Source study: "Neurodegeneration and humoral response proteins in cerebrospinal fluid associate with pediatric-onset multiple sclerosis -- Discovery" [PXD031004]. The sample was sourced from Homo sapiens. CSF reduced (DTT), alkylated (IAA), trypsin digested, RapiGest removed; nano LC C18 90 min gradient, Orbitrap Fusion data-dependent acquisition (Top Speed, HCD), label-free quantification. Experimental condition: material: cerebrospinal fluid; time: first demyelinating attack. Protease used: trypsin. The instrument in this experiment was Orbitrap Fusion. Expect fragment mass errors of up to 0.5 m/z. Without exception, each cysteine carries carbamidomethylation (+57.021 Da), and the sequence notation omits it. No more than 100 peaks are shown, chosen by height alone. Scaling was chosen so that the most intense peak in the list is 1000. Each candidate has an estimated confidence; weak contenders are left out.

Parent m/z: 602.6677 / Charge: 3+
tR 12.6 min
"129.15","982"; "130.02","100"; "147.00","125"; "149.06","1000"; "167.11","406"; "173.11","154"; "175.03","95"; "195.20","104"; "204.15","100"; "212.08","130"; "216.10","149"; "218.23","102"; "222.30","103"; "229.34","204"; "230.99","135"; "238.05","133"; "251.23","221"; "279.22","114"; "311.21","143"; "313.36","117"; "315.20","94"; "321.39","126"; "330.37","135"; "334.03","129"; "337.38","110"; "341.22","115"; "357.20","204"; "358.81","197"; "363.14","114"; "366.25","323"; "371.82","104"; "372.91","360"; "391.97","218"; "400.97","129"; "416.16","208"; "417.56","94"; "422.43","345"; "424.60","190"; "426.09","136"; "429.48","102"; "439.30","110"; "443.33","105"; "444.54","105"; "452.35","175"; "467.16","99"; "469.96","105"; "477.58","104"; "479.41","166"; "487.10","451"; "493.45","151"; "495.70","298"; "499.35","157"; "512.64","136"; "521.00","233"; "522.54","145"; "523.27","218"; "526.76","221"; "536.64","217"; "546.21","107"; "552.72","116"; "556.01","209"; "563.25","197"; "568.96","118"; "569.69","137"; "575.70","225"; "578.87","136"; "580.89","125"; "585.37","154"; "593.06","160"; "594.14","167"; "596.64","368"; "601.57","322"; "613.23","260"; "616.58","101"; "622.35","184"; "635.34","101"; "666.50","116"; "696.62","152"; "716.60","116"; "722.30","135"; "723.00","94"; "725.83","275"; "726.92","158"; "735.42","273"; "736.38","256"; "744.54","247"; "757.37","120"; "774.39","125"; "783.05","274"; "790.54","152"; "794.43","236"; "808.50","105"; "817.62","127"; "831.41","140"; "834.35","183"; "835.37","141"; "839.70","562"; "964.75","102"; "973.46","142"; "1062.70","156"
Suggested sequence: KLDHLHVEVTASNSKK (firm)
Modifications: none
Molecular formula: C78H132N24O25
Calculated monoisotopic mass: 1804.9795 Da
Precursor mass error: +1.0 ppm
Matched intensity: 28%
Order taken from the database: H4-H6, T10-A11, S12-N13, S14-K15
Ions assigned: y1-H2O at 129.15, y1 at 147.00, b3 at 357.20, b6^2 at 372.91, b7^2 at 422.43, b8^2 at 487.10, b9^2 at 536.64, y5 at 563.25, parent-H2O^3 at 596.64, b11^2 at 622.35, b13^2 at 723.00, y7 at 735.42, b6 at 744.54, y14^2 at 783.05, y8 at 834.35, y15^2 at 839.70, y10 at 1062.70